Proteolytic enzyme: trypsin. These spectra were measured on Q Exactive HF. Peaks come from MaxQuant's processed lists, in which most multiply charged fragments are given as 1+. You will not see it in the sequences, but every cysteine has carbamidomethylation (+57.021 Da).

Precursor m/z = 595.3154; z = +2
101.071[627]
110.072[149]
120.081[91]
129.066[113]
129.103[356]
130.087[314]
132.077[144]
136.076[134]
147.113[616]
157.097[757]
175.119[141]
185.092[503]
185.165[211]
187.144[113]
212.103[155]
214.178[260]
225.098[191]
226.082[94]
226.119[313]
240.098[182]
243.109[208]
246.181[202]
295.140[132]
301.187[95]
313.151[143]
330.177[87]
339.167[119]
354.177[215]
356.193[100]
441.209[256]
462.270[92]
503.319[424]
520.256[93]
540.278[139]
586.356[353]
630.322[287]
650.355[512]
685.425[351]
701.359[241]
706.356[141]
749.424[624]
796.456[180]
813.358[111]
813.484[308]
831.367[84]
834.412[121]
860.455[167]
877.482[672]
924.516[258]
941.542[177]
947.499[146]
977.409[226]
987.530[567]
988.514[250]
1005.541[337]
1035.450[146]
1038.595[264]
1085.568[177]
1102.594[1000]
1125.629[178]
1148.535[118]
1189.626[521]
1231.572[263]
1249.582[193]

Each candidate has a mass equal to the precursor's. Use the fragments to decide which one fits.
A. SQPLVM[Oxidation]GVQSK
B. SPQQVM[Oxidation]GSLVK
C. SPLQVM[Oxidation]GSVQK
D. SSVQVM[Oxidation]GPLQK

B, peptide SPQQVM[Oxidation]GSLVK. Count of matched b and y ions: 4 for A, 13 for B, 4 for C and 2 for D.

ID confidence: 99%
Explained peaks:
immonium Q 101.071
y1-H2O 129.103
y1-NH3 130.087
y1 147.113
a2 157.097
b2 185.092
int(PQ) 226.119
y2 246.181
b3-H2O 295.140
b3 313.151
int(PQQ) 354.177
int(QQV) 356.193
b4 441.209
y5 503.319
b5 540.278
y6-CH4SO 586.356
y6 650.355
y7-CH4SO 685.425
y7 749.424
b8-H2O 813.358
y8-CH4SO 813.484
b8 831.367
y8-NH3 860.455
y8 877.482
y9-CH4SO 941.542
y9-H2O 987.530
y9-NH3 988.514
y9 1005.541
y10-CH4SO 1038.595
y10-NH3 1085.568
y10 1102.594
precursor 1189.626